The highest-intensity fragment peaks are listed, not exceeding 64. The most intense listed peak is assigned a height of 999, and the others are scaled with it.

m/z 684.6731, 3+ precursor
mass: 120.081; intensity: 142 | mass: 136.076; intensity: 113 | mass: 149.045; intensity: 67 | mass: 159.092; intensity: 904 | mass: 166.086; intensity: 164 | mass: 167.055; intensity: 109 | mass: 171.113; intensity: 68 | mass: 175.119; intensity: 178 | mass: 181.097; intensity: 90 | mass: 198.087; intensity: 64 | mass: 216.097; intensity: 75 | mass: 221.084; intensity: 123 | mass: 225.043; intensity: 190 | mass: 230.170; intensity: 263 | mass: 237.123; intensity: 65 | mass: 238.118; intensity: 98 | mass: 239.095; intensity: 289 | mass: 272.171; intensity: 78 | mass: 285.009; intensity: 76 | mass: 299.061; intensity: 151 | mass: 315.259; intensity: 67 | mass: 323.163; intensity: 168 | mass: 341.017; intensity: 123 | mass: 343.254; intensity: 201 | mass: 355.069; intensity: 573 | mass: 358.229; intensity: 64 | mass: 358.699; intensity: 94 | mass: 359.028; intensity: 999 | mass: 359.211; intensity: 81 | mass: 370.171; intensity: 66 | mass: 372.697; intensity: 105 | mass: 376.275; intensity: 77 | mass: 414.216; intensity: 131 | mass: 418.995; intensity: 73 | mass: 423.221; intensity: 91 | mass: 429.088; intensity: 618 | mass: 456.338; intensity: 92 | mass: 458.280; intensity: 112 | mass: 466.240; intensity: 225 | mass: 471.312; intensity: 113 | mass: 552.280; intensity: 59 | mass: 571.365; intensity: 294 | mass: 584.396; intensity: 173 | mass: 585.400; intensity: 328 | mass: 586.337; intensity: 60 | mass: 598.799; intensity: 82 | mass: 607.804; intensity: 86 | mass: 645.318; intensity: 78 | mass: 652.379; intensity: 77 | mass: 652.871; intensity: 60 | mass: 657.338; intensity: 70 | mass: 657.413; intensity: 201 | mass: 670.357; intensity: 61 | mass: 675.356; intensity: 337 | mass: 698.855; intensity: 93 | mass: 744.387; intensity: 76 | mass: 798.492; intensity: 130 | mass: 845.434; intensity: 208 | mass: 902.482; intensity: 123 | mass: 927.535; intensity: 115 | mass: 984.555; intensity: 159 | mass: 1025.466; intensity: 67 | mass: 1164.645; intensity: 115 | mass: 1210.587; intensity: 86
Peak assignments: 120.081 -> imm F | 136.076 -> imm Y | 159.092 -> imm W | 166.086 -> y1 | 230.170 -> whole tag | 237.123 -> y2 | 323.163 -> b3²⁺ | 370.171 -> internal PGSQ | 372.697 -> b4²⁺ | 414.216 -> b5-H2O²⁺ | 423.221 -> b5²⁺ | 598.799 -> b9-H2O²⁺ | 607.804 -> b9²⁺ | 645.318 -> b3 | 657.338 -> b10²⁺ | 698.855 -> b11-H2O²⁺ | 744.387 -> b4 | 845.434 -> b5
Interpretation: [+229.1629]-YHDVTPGSQVTWNTAF
Match confidence: 85%
Also possible: other [15%]
Monoisotopic mass: 2050.9951 Da; Precursor error: +1.1 ppm; Matched intensity: 28%; Bonds covered: 7 of 15

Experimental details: The sample analysed here came from Oceanidesulfovibrio marinus. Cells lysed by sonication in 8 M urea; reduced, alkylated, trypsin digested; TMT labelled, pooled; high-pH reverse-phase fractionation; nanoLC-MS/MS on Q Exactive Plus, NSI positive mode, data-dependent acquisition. Sample conditions: run type: fraction series; strain: CS1; material: cells. The digesting enzyme was trypsin. The spectra come from Q Exactive Plus, and fragmentation was by HCD.